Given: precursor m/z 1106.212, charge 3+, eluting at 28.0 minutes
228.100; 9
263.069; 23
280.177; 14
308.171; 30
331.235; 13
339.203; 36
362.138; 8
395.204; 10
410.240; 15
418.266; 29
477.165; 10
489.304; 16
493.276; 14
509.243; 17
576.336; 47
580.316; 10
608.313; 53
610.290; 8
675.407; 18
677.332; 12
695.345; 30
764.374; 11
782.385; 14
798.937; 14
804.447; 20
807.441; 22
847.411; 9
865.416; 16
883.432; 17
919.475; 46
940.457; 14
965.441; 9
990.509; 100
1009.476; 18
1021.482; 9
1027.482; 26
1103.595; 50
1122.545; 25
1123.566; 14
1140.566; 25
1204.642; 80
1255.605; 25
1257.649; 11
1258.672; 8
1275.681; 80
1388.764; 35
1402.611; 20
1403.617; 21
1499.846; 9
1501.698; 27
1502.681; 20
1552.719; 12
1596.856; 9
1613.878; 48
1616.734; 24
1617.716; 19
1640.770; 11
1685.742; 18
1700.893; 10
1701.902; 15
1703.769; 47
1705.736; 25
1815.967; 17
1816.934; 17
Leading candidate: H(+57.02)LSNVSSTGSIDM(+15.99)VDSPQLATLADEVSASLAK
Confidence in the match: fair, 70%
Other contenders: something else - speculative, 30%
Peak assignments: 990.51 (y10), 1204.64 (y12), 1275.68 (y13), 608.31 (b5), 1103.60 (y11), 1613.88 (y16), 1703.77 (b16), 576.34 (y6), 919.48 (y9), 339.20 (internal PQL), 1388.76 (y14), 308.17 (b2), 695.35 (b6), 418.27 (y4), 1501.70 (b14), 1027.48 (b10), 1122.55 (b11-H2O), 1255.61 (b12), 1140.57 (b11), 1616.73 (b15), 263.07 (internal DM(+15.99)), 807.44 (y16++), 1403.62 (b13 isotope), 1402.61 (b13), 804.45 (y8), 675.41 (y7), 1009.48 (b10-H2O), 1685.74 (b16-H2O), 509.24 (b4), 883.43 (b8), 865.42 (b8-H2O), 489.30 (y5), 1701.90 (y17 isotope), 410.24 (internal PQLA), 280.18 (a2), 782.39 (b7), 940.46 (b9), 798.94 (y16-NH3++), 331.24 (y3), 677.33 (b6-H2O), 1552.72 (b15-CH4SO), 764.37 (b7-H2O), 1700.89 (y17), 477.17 (internal DM(+15.99)VD), 395.20 (b3), 1021.48 (b19++), 1596.86 (y16-NH3), 362.14 (internal DM(+15.99)V), 1258.67 (y13-NH3)

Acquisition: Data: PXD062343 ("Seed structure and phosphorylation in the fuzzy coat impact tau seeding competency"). Source organism: Homo sapiens. Conditions of this sample: treatment: GSK3 beta + SAPK4 (MAPK13) + CK1 delta kinases. Digestion protease: trypsin. Acquisition details: instrument Orbitrap Exploris 480, fragmentation HCD.